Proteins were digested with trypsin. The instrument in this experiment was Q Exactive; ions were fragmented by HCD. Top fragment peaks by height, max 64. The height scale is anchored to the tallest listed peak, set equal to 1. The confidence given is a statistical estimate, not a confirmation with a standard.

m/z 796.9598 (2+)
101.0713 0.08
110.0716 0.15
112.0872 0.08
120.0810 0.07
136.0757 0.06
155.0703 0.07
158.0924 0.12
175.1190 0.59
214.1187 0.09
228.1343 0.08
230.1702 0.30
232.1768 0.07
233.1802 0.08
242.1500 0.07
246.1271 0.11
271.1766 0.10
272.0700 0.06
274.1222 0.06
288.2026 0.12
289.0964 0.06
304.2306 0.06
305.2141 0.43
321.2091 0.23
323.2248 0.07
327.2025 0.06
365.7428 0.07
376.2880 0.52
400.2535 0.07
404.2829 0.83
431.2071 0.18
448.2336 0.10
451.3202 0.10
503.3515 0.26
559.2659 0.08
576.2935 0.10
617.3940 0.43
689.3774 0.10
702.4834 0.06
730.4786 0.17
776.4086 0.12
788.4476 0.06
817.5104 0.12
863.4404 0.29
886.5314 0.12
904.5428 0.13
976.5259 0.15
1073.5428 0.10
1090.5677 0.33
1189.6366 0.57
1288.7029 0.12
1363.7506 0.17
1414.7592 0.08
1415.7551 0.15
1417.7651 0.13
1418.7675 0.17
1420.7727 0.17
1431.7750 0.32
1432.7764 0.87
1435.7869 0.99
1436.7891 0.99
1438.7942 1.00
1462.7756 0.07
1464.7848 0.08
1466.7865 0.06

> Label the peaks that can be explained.
| m/z | ion |
|---|---|
| 175.1190 | y1 +R |
| 288.2026 | y2 +L |
| 448.2336 | y3 +C(cam) |
| 576.2935 | y4 +Q |
| 689.3774 | y5 +L |
| 776.4086 | y6 +S |
| 863.4404 | y7 +S |
| 976.5259 | y8 +I |
| 1090.5677 | y9 +N |
| 1189.6366 | y10 +V |
| 404.2829 | b1 +(tmtpro)-V |
| 503.3515 | b2 +V |
| 617.3940 | b3 +N |
| 730.4786 | b4 +I |
| 817.5104 | b5 +S |
| 904.5428 | b6 +S |
| 158.0924 | y1-NH3 |
| 271.1766 | y2-NH3 |
| 431.2071 | y3-NH3 |
| 559.2659 | y4-NH3 |
| 1073.5428 | y9-NH3 |
| 886.5314 | b6-H2O |
| 376.2880 | a1 |
| 702.4834 | a4 |
| 788.4476 | precursor-NH3 2+ |
| 214.1187 | int VN |
| 228.1343 | int NI |
| 242.1500 | int LQ |
| 246.1271 | int C(cam)L-CO |
| 274.1222 | int C(cam)L |
| 289.0964 | int QC(cam) |
| 327.2025 | int VNI |
| 101.0713 | Q immonium |
| 112.0872 | R-NH3 immonium |
| 305.2141 | whole tag |

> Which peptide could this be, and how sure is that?
(tmtpro)-VVNISSLQC(cam)LR (confidence 0.99)

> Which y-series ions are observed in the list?
y1, y2, y3, y4, y5, y6, y7, y8, y9 and y10.

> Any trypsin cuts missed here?
Missed cleavages: none.

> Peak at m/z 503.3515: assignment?
Assignment for m/z 503.3515: b2, i.e. the first 2 residues (VV), charge 1+.

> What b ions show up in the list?
b1, b2, b3, b4, b5 and b6.